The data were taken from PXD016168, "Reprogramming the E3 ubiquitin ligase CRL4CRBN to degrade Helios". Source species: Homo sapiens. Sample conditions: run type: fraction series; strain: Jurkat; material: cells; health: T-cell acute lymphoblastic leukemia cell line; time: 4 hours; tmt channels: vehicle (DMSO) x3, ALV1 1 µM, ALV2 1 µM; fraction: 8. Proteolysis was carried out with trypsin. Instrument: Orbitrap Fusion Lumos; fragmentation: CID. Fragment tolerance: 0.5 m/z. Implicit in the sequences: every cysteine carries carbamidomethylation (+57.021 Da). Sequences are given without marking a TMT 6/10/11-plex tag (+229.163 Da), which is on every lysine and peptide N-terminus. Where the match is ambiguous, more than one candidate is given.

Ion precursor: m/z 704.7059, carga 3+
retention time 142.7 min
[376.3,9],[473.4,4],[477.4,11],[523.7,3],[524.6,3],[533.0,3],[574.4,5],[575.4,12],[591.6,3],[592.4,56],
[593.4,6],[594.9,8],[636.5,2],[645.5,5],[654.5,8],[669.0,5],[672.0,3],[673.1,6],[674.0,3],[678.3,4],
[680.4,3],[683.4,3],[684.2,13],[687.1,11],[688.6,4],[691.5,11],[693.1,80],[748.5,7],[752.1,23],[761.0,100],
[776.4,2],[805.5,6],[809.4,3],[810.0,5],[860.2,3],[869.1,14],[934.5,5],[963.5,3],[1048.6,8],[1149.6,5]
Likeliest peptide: IEFEWNTGTNVDTK, 0.99
Elemental formula: C89[13C]8H148N20[15N]2O30
Error: +0.8 ppm
Bonds covered: 9 of 13
From protein: Apolipoprotein B-100 (APOB, P04114)
Location: 1174-1187
Species: Homo sapiens
Stretches of unproven order: I1-E4, G8-T9
What each peak is:
376.3 y1+
477.4 y2+
592.4 y3+
691.5 y4+
805.5 y5+
963.5 y7+
533.0 y8++
748.5 b4+
934.5 b5+
1048.6 b6+
1149.6 b7+
654.5 b9++
761.0 b11++
869.1 b13++
574.4 y3-H2O+
473.4 y7-H2O++
594.9 b8-H2O++
645.5 b9-H2O++
752.1 b11-H2O++
575.4 b7++ or y3-NH3+
593.4 y3+ M+1